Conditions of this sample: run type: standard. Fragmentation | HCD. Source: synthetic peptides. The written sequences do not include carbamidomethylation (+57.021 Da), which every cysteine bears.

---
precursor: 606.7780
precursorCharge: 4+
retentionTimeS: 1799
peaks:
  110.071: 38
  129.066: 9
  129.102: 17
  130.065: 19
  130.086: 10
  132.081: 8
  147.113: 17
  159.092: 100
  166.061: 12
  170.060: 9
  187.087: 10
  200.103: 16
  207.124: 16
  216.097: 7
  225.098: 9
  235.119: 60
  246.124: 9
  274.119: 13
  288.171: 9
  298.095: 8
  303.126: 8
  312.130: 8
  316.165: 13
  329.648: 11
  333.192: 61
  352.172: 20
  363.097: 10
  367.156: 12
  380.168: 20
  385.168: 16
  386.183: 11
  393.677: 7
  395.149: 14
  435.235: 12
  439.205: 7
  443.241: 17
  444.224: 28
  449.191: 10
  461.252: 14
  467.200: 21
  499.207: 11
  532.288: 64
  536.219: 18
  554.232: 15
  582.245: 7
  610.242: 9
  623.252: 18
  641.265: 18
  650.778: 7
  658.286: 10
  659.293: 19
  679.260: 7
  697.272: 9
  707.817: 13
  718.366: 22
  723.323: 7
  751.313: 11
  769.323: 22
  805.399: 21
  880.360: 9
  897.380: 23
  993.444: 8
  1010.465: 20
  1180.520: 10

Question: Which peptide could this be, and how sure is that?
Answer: GGQHSSSQQLPHCSQSWAQWK, firm

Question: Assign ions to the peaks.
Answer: 159.092 -> Imm-W, 532.288 -> y4, 333.192 -> y2, 235.119 -> PH internal, 110.071 -> Imm-H, 444.224 -> y3-NH3, 897.380 -> b9, 718.366 -> y5, 769.323 -> b8, 805.399 -> y6, 467.200 -> b5, 352.172 -> a4, 380.168 -> b4, 1010.465 -> b10, 659.293 -> y10++, 536.219 -> b6-H2O, 641.265 -> b7, 623.252 -> b7-H2O, 147.113 -> y1, 443.241 -> y3-H2O, 129.102 -> y1-H2O, 200.103 -> AQ internal, 385.168 -> b8++, 207.124 -> PH-CO internal, 554.232 -> b6, 395.149 -> PHC internal, 461.252 -> y3, 274.119 -> SW internal, 316.165 -> y2-NH3, 707.817 -> y11++, 386.183 -> WAQ internal, 751.313 -> b8-H2O, 1180.520 -> y9, 130.086 -> y1-NH3, 449.191 -> b9++, 225.098 -> b3-H2O, 246.124 -> SW-CO internal, 610.242 -> PHCSQ internal, 697.272 -> PHCSQS internal, 880.360 -> b9-NH3, 312.130 -> b7-H2O++, 298.095 -> HC internal, 993.444 -> b10-NH3, 650.778 -> y10-NH3++, 582.245 -> y9-NH3++, 216.097 -> SQ internal, 439.205 -> a5

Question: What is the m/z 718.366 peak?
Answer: At m/z 718.366: y5, corresponding to the last 5 residues (WAQWK), charge 1+.

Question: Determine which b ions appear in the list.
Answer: b4, b5, b6, b7, b8, b9 and b10.

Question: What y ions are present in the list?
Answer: y1, y2, y3, y4, y5, y6, y9, y10 and y11.